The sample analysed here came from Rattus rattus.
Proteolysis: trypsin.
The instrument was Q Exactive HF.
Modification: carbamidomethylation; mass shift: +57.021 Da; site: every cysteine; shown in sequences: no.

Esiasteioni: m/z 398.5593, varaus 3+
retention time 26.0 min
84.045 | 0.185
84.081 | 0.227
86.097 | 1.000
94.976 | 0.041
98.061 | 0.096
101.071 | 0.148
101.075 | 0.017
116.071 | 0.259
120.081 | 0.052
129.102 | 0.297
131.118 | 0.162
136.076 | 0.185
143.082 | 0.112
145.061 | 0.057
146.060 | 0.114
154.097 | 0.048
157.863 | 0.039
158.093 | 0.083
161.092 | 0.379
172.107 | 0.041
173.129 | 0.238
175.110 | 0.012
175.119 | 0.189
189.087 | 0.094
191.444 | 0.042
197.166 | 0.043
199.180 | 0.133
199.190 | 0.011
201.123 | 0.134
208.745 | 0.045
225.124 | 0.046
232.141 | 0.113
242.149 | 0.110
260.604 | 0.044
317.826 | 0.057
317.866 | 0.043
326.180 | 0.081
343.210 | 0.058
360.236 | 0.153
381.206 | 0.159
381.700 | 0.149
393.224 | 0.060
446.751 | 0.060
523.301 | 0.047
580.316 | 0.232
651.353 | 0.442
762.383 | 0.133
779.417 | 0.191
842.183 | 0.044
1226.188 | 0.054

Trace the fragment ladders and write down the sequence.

Charge 3+ and m/z 398.5593 put the neutral mass of the precursor at 1192.656 Da.

Take water plus a proton (19.018) as the start and read the y series from the C-terminus:
y1 175.119: +156.101 = R
y2 232.141: +57.022 = G
y3 360.236: +128.095 = K
y4 523.301: +163.065 = Y
y5 580.316: +57.015 = G
y6 651.353: +71.037 = A
y7 779.417: +128.064 = Q
Spacing between the final y ion and MH+: 414.25 = residues not identified by this step

Partial sequence: <gap 414.25>QAGYKGR.

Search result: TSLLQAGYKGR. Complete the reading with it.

- TSLL: calculated 414.248, observed 414.25
Peptide mass: 1192.656 Da (calculated).

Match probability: 99%
Ions assigned: 175.12 y(1)+ | 232.14 y(2)+ | 360.24 y(3)+ | 523.30 y(4)+ | 580.32 y(5)+ | 651.35 y(6)+ | 326.18 y(6)++ | 779.42 y(7)+ | 446.75 y(8)++ | 189.09 b(2)+ | 158.09 y(1)-NH3+ | 343.21 y(3)-NH3+ | 172.11 y(3)-NH3++ | 762.38 y(7)-NH3+ | 381.70 y(7)-NH3++ | 161.09 a(2)+ | 173.13 internal SL-CO | 201.12 internal SL | 242.15 internal LQ | 84.05 immonium Q-NH3 | 84.08 immonium K-NH3 | 86.10 immonium L/I | 101.07 immonium Q | 136.08 immonium Y